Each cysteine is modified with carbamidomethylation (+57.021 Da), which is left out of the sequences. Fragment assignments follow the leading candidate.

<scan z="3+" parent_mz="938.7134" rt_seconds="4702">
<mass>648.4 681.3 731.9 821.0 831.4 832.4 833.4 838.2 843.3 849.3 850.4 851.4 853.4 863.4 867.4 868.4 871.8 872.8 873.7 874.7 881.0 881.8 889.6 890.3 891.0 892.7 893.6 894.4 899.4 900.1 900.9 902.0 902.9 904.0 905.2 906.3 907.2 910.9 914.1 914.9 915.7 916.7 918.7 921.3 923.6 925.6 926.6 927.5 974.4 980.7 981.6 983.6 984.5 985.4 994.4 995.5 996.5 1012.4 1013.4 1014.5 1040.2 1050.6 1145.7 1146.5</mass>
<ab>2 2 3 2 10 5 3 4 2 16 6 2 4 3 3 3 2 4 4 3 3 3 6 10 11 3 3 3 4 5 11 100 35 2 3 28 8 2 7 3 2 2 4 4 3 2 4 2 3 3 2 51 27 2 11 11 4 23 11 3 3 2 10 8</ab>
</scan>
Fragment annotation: 681.3 = y5; 867.4 = y6 +W; 902.0 = y14 2+; 983.6 = y15 2+ +Y; 1145.7 = y18 2+ +PNL; 1012.4 = b8; 831.4 = b7-H2O; 994.4 = b8-H2O; 995.5 = b8-NH3; 849.3 = b7 or y6-H2O; 906.3 = precursor-H3PO4 3+; 996.5 = b8-NH3 isotope; 1013.4 = b8 isotope
Proposed peptide: YTPYPNLYPDQS(ph)PSEDWTM(ox)EER (confidence 0.85)
Modifications: phosphorylation on S12 and oxidation on M19 | Chemical formula: C121H169N28O46PS | Bonds covered: 5 of 21

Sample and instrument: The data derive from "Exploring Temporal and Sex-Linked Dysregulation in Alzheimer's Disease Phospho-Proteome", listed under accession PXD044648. Sample from Mus musculus. The sample: material: hippocampus; time: 9 months of age; extract: TiO2-enriched phosphopeptides. Protease used: trypsin. Fragmentation was carried out by CID, with LTQ Orbitrap Elite as the instrument. Low-resolution MS/MS; allow 0.5 m/z on fragment masses.